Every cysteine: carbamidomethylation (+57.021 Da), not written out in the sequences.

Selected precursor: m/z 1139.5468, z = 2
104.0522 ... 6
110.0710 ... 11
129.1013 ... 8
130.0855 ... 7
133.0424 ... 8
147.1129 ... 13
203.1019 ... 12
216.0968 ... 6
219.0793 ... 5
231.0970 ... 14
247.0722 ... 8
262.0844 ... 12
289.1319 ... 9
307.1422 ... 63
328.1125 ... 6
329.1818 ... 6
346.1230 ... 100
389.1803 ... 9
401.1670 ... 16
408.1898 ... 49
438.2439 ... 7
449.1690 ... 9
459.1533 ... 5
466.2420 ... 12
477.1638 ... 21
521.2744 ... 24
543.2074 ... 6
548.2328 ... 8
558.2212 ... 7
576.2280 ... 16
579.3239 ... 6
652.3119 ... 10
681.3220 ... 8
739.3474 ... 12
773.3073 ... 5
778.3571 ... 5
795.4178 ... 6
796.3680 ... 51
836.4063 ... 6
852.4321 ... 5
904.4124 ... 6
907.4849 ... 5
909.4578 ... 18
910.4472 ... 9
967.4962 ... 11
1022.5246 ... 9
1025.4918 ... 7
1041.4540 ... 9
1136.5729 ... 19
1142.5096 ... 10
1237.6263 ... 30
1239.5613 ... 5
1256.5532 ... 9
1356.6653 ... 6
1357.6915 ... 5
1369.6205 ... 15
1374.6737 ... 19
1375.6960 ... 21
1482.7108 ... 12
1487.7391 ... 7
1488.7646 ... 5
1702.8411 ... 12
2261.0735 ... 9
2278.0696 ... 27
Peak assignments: y1 +K 147.11, y2 +C 307.14, y3 +T 408.19, y4 +L 521.27, y5 +M 652.31, y6 +S 739.35, y7 +G 796.37, y8 +L 909.46, y9 +L 1022.52, y10 +N 1136.57, y11 +T 1237.63, y12 +H 1374.67, y15 +SQL 1702.84, b2 +TE 231.10, b3 +D 346.12, b4 +M 477.16, b5 +V 576.23, b8 +SQL 904.41, b9 +H 1041.45, b10 +T 1142.51, b11 +N 1256.55, b12 +L 1369.62, b13 +L 1482.71, y1-18 129.10, y1-17 130.09, y2-18 289.13, y7-18 778.36, y12-18 1356.67, b3-18 328.11, b4-18 459.15, b5-18 558.22, b7-18 773.31, a2 203.10, a4 449.17, a5 548.23, prec 2278.07, int. SQ 216.10, int. SM 219.08, int. DM 247.07, int. TC 262.08, int. SQL 329.18, int. SQLH 466.24, immonium M 104.05, immonium H 110.07, immonium C(cam) 133.04
Rank 1: TEDMVSQLHTNLLGSMLTCK, almost certain
Chemical formula: C94H160N26O33S3
Mass error: -0.6 ppm
Bonds covered: 16 of 19
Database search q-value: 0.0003
Order not shown by the fragments: T1-E2, S6-L8

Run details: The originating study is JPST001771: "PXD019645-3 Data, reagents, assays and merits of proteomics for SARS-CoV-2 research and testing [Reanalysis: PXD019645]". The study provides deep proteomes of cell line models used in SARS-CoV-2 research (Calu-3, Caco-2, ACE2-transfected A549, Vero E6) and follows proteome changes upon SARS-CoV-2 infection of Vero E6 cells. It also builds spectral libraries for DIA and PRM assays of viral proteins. Cleaved with trypsin. The mass spectrometer used for acquisition was Orbitrap Fusion Lumos.